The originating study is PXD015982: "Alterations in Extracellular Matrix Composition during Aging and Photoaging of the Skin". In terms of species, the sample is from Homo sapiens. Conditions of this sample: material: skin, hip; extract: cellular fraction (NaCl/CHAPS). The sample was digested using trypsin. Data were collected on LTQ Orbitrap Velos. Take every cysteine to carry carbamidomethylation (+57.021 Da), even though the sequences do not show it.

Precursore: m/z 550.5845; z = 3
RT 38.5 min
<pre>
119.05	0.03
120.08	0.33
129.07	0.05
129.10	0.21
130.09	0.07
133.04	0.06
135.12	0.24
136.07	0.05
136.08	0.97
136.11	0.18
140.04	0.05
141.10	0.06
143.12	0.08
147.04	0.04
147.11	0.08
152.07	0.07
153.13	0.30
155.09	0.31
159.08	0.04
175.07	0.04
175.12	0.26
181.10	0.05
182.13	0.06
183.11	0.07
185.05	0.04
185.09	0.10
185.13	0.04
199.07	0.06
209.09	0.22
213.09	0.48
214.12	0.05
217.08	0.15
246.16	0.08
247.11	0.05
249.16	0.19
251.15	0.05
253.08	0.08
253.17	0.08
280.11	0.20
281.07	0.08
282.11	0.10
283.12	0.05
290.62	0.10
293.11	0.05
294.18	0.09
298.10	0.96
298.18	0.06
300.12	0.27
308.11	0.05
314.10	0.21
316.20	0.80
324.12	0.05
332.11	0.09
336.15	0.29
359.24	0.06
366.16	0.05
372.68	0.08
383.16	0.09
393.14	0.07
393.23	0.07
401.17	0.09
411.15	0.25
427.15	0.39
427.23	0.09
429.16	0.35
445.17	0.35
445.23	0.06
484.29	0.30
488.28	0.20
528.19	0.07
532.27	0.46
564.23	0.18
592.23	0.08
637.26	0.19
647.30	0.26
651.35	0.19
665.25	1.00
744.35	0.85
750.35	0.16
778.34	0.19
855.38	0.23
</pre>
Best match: HCFYGLQPDSEYK[Label:13C(6)]
Probability: 0.99
Other possibilities: none
PTMs: a heavy SILAC label on K13 | Molecular formula: C68[13C]6H102N18O23S | Calculated mass: 1648.7287 Da | Precursor error: +1.8 ppm | Intensity explained: 68% | Species: Homo sapiens | Precursor neutral mass: 1648.732 Da | Stretches of unproven order: H1-C2, Y4-G5, S10-E11
Peak assignments: 153.13 [y1+], 316.20 [y2+], 532.27 [y4+], 647.30 [y5+], 744.35 [y6+], 372.68 [y6++], 298.10 [b2+], 445.17 [b3+], 665.25 [b5+], 778.34 [b6+], 135.12 [y1-H2O+], 136.11 [y1-NH3+], 298.18 [y2-H2O+], 427.23 [y3-H2O+], 214.12 [y3-H2O++], 855.38 [y7-NH3+], 427.15 [b3-H2O+], 324.12 [b5-H2O++], 637.26 [a5+], 185.09 [PD-CO internal], 199.07 [SE-H2O internal], 213.09 [PD internal], 217.08 [SE internal], 280.11 [CF-CO internal], 282.11 [PDS-H2O internal], 293.11 [EY internal], 300.12 [PDS internal], 308.11 [CF internal], 314.10 [DSE-H2O internal], 332.11 [DSE internal], 429.16 [PDSE internal], 528.19 [CFYG internal], 592.23 [PDSEY internal], 120.08 [imm. F], 133.04 [imm. C(cam)], 136.08 [imm. Y]